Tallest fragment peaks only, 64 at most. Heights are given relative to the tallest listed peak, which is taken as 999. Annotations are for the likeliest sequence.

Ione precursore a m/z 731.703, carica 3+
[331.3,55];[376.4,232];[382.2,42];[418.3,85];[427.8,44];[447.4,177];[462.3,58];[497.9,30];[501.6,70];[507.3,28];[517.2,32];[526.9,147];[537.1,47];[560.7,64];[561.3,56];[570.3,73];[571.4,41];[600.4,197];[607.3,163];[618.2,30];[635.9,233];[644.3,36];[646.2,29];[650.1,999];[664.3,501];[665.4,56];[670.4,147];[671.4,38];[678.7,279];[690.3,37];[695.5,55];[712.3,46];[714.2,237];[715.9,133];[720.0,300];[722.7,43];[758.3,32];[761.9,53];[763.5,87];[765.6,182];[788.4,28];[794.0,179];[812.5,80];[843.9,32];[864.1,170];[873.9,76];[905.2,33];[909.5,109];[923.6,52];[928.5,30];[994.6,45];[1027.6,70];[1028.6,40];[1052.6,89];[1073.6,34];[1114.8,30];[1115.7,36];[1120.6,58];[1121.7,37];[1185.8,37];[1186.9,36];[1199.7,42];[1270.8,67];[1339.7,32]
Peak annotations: 376.4 y_1 +K[TMT6plex], 447.4 y_2 +A, 607.3 y_3 +C[Carbamidomethyl], 664.3 y_4 +G, 763.5 y_5 +V, 382.2 y_5^2+, 923.6 y_6 +C[Carbamidomethyl], 462.3 y_6^2+, 994.6 y_7 +A, 497.9 y_7^2+, 561.3 b_3 +[TMT6plex]-SLM, 1052.6 b_7, 526.9 b_7^2+, 1199.7 b_8 +F, 600.4 b_8^2+, 1270.8 b_9 +A, 635.9 b_9^2+, 715.9 b_10^2+ +C[Carbamidomethyl], 765.6 b_11^2+ +V, 794.0 b_12^2+ +G, 909.5 b_14^2+ +C[Carbamidomethyl]A, 665.4 y_4 isotope
ID: [TMT6plex]-SLMETNFFAC[Carbamidomethyl]VGC[Carbamidomethyl]AK[TMT6plex] - confident, 99%
Elemental formula: C90[13C]8H155N21[15N]2O27S3
Explained intensity: 43%
Cleavages seen: 9 of 14
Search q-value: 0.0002
Source protein: Short chain dehydrogenase (PAPYR_1400, A0ABQ8UXV2)
Protein positions: 142-156
Taxon: Paratrimastix pyriformis
Order taken from the database: S1-M3, E4-F7

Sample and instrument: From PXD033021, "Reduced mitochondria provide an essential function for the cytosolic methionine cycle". The sample derives from Paratrimastix pyriformis. Conditions of this sample: material: cells; tmt channels: differential centrifugation subcellular fractions (LOPIT). The proteins underwent trypsin digestion. Fragment spectra were generated by CID and measured on Orbitrap Fusion. Fragment tolerance: 0.5 m/z.